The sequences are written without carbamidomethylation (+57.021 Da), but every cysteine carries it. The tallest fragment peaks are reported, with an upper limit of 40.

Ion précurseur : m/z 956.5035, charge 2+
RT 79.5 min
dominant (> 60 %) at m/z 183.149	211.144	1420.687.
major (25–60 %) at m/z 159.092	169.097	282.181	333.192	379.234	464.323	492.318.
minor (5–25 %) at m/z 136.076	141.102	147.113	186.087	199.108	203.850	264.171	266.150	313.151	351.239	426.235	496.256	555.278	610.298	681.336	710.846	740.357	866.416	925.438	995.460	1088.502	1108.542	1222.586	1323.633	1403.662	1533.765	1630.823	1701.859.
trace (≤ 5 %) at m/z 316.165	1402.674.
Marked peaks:
* 1420.687 = y12
* 183.149 = a2
* 211.144 = b2
* 379.234 = b4
* 492.318 = b5
* 282.181 = b3
* 464.323 = a5
* 169.097 = int PA
* 333.192 = y2
* 159.092 = W immonium
* 866.416 = y7
* 351.239 = a4
* 266.150 = int PAP
* 1630.823 = y14
* 995.460 = y8
* 264.171 = b3-H2O
* 136.076 = Y immonium
* 147.113 = y1
* 496.256 = y3
* 1403.662 = y12-NH3
* 681.336 = y5
* 141.102 = int PA-CO
* 313.151 = int PTN
* 555.278 = int PTNLE
* 1222.586 = y10
* 710.846 = y12++
* 1323.633 = y11
* 1701.859 = y15
* 426.235 = int IPTN
* 1108.542 = y9
* 199.108 = int PT
* 1533.765 = y13
* 610.298 = y4
* 186.087 = int GQ
* 1402.674 = y12-H2O
* 316.165 = y2-NH3
Leading candidate: LPAPIPTNLEGQANYWK
Certainty: 0.99
Modified residues: none | Error: +1.8 ppm | Bonds covered: 14 of 16 | Observed mass: 1910.992 Da | Order not shown by the fragments: L1-P2, G11-Q12

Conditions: The proteins were cleaved with trypsin. Instrument used: Q Exactive.